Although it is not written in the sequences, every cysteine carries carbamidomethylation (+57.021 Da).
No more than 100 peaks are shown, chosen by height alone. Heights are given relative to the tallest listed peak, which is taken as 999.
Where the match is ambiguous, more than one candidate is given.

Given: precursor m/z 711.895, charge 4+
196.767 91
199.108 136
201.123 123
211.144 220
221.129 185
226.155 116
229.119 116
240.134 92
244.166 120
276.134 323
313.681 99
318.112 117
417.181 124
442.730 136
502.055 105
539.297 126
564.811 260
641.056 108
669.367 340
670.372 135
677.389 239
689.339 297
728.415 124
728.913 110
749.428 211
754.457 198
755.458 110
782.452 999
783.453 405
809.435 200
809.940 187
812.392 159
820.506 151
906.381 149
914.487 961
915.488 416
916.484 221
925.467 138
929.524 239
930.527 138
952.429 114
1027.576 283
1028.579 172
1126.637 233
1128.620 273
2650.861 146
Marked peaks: 211.144 is int LP, 226.155 is int PK, 276.134 is int FQ, 564.811 is b10(2+), 669.367 is b6, 670.372 is b6+i, 677.389 is y13(2+), 689.339 is y6, 754.457 is a7, 755.458 is a7+i, 782.452 is b7, 783.453 is b7+i, 809.435 is y15(2+), 809.940 is y15(2+)+i, 914.487 is y8, 915.488 is y8+i, 916.484 is y8+2i, 929.524 is b8, 930.527 is b8+i, 1027.576 is y9, 1028.579 is y9+i, 1126.637 is y10, 1128.620 is b10
Call: RVNLEGIFQAVYTAGVVLPKPVGTCR
ID confidence: 90%
Other contenders: -
Mods: only the fixed ones; Calculated monoisotopic mass: 2843.5480 Da; Bond coverage: 10 of 25; Taxon: Dicentrarchus labrax; Measured neutral mass: 2843.551 Da; Stretches of unproven order: R1-G6, Q9-A10, Y12-T13, A14-V16, P19-K20, P21-R26

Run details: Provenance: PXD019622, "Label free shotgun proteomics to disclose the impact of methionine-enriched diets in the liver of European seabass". Species: Dicentrarchus labrax. The sample: material: liver; time: 85 days of feeding. Protease for the digest: trypsin. The instrument used was Q Exactive.